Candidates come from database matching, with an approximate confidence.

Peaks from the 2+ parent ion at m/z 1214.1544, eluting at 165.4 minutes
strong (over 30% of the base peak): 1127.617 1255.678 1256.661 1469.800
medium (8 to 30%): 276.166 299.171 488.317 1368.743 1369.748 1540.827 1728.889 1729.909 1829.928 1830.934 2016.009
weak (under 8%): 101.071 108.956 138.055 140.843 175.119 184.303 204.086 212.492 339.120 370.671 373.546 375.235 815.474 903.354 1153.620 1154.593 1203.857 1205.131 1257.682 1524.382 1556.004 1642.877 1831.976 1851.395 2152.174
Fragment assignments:
175.119: y1
276.166: y2
375.235: y3
488.317: y4
815.474: y7
1127.617: y10
1256.661: y11
1369.748: y12
1642.877: y15
1729.909: y16
299.171: b3
1153.620: b12-18
1205.131: parent-18^2
101.071: imm Q
Top hit: GLQLGQTSTATIQ[Deamidated]PSQQAQIVTR (confidence 95%)
Formula: C102H175N31O37; From protein: TOX high mobility group box family member 4 (TOX4, O94842); Residues whose order the peaks leave open: G1-Q3, L4-T7, T9-T11, P14-Q16, Q17-Q19

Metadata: This one is from Homo sapiens. The sample: fraction: 08. Peptides were generated by digestion with trypsin. Ions fragmented via HCD.